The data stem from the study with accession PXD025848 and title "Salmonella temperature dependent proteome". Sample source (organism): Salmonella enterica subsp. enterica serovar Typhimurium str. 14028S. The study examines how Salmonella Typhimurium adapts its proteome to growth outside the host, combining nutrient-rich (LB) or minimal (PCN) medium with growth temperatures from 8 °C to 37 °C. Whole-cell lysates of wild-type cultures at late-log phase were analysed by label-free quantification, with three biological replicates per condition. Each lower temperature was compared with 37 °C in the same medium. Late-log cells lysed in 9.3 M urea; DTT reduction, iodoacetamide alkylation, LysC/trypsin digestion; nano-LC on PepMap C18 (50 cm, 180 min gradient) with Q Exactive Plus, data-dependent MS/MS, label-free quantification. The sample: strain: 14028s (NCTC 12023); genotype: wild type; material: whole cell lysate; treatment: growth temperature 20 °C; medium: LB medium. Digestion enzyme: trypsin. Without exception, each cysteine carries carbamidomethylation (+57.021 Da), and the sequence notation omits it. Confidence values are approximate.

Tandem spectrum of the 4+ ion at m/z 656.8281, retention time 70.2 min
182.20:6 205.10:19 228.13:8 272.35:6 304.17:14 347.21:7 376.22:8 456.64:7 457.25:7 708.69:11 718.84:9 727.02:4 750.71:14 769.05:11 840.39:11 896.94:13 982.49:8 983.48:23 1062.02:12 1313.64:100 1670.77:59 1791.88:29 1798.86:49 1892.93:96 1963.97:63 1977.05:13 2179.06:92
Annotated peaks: 376.22: y3 +TQK, 718.84: y12^2+, 1791.88: y15 +LNQ, 1892.93: y16 +T, 1963.97: y17 +A, 982.49: y17^2+, 2179.06: y20 +GSA, 727.02: y20^3+, 750.71: y21^3+ +A, 205.10: b2 +FG, 304.17: b3 +V, 228.13: LN internal
Match: FGVAAGSAATLNQGTRLCSRDDTQK
Match confidence: 90%
Also possible: n/a
PTMs: only the fixed ones | Elemental formula: C107H178N36O39S | Bonds covered: 9 of 24 | Observed mass: 2623.283 Da